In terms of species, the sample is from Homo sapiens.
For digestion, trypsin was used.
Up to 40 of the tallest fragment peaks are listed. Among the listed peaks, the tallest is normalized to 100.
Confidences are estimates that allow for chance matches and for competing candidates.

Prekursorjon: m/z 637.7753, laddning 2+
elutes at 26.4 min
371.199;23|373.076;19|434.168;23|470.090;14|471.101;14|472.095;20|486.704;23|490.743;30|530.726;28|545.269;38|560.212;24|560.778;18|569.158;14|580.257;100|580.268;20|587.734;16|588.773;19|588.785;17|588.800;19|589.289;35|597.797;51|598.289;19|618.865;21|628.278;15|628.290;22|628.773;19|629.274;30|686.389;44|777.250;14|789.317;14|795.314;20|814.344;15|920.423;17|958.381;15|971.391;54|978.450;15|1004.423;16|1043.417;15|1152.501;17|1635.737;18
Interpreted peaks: y5 789.317; y7^2+ 530.726; y8^2+ 580.257; b3 371.199; b7 971.391; y7-17 1043.417; prec-98^2+ 588.785; prec-18^2+ 628.773
Peptide: DVRDY(+79.97)LEER, secure
Mods: phosphorylation on Y5
Molecular formula: C50H80N15O22P
Error: +1.6 ppm
Explained intensity: 28%
Bonds covered: 5 of 8
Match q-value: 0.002
Source protein: Selenocysteine lyase (SCLY, Q96I15)